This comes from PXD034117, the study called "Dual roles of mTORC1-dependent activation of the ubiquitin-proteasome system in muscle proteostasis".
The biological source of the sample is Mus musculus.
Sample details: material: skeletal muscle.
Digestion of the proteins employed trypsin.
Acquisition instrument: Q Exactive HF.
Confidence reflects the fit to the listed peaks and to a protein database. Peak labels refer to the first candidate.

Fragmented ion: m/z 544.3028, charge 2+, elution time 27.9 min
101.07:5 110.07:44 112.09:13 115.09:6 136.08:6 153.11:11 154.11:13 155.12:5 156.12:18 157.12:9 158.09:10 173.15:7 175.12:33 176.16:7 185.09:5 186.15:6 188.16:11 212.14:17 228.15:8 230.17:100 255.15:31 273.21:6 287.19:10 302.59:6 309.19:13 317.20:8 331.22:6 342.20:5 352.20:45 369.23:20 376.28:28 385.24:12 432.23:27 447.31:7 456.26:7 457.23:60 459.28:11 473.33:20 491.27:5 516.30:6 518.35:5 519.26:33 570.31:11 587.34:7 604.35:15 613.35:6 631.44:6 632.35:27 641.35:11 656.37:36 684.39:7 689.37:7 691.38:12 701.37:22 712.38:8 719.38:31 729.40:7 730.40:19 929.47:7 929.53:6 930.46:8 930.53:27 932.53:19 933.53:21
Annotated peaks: 112.09 (immonium R-NH3); 158.09 (y1-NH3+); 175.12 (y1+); 230.17 (tag ion); 255.15 (y2-NH3+); 317.20 (b1+); 352.20 (y3-NH3+); 369.23 (y3+); 432.23 (b2+); 456.26 (y4+); 491.27 (a3+); 519.26 (b3+); 604.35 (a4+); 632.35 (b4+); 656.37 (y6+); 691.38 (a5+); 701.37 (b5-H2O+); 719.38 (b5+)
Proposed peptides:
  [TMT6plex]-SDSLSPPR, 0.99
Formula: C43[13C]4H79N12[15N]O16 | Matched intensity: 46% | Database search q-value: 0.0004 | Species: Mus musculus